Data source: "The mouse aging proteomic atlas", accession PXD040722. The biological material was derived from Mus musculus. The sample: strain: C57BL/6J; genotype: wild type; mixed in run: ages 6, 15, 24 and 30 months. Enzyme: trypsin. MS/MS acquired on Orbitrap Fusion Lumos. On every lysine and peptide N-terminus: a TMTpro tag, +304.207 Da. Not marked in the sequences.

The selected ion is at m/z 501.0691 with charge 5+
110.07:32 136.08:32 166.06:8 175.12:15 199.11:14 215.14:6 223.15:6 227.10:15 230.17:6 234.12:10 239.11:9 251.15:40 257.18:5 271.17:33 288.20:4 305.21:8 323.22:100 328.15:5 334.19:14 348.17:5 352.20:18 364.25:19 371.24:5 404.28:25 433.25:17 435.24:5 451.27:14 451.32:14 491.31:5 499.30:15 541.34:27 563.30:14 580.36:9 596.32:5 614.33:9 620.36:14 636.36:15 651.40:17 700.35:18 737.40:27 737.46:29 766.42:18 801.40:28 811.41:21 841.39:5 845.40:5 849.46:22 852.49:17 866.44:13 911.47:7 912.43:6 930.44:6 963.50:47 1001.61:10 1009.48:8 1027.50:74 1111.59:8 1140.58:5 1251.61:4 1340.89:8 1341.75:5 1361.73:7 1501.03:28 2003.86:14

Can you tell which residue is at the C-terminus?
R, arginine.

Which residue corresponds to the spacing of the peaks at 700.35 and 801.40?
The gap amounts to 101.05; the matching residue is threonine (T) at residue mass 101.05.

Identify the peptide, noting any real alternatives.
LHTVYQSVELPETHQM[Oxidation]LR
Certainty: very strong

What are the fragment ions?
y1 (175.12); y2 (288.20); y3 (435.24); y4 (563.30); y5 (700.35); y5+++ (234.12); y6 (801.40); y7 (930.44); y8 (1027.50); y9 (1140.58); b9 (1361.73); y2-NH3 (271.17); y3-CH4SO (371.24); y4-CH4SO (499.30); y5-CH4SO (636.36); y6-CH4SO (737.40); y7-CH4SO (866.44); y7-H2O (912.43); y8-CH4SO (963.50); y8-H2O (1009.48); y10-H2O (1251.61); b4-H2O (737.46); int. PET (328.15); immonium H (110.07); immonium Y (136.08); cleaved tag (305.21)

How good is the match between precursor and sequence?
The m/z should be 501.0687 in theory, so the error is +0.9 ppm.

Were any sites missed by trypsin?
Zero.

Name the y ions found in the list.
y1, y2, y3, y4, y5, y6, y7, y8 and y9.